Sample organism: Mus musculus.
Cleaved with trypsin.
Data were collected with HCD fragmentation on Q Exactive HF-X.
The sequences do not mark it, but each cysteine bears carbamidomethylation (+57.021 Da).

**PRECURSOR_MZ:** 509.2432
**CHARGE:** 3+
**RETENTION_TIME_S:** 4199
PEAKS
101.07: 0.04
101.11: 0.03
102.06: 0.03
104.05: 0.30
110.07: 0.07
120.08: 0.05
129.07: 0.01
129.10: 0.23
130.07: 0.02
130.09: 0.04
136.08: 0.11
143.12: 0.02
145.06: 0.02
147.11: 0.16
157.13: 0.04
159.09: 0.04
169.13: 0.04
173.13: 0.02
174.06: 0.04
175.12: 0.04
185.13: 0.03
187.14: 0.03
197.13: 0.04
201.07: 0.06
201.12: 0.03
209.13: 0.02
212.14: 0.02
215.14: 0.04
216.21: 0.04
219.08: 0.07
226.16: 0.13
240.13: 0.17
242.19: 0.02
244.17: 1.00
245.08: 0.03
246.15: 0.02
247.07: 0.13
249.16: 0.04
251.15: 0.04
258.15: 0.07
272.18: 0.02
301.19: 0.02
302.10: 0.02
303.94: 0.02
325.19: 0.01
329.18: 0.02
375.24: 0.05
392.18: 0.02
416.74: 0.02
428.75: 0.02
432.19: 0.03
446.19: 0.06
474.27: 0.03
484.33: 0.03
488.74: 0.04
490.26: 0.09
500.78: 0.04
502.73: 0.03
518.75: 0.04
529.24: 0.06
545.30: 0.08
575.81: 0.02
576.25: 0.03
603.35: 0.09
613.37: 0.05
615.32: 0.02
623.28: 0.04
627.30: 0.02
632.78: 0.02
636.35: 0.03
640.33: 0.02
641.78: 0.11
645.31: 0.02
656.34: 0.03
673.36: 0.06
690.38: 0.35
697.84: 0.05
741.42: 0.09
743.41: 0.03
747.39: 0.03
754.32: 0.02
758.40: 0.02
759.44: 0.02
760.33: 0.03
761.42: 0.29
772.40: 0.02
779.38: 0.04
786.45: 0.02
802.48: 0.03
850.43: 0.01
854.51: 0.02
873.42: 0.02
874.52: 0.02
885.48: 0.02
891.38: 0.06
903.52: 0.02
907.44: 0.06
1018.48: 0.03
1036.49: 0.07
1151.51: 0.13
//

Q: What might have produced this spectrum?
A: MDEGAHLHIYDPK
Probability correct: 99%

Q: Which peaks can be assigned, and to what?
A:
244.17,y2
104.05,Imm-M
129.10,y1-H2O
147.11,y1
226.16,y2-H2O
247.07,b2
641.78,b11^2
136.08,Imm-Y
110.07,Imm-H
219.08,a2
446.19,b8^2
529.24,internal HIYD
891.38,b8
697.84,y12^2
130.09,y1-NH3
502.73,b9^2
102.06,Imm-E
101.11,Imm-K
772.40,y6
640.33,y11^2
392.18,internal IYD
302.10,internal DEG
575.81,y10^2
754.32,b7
632.78,b11-H2O^2
885.48,y7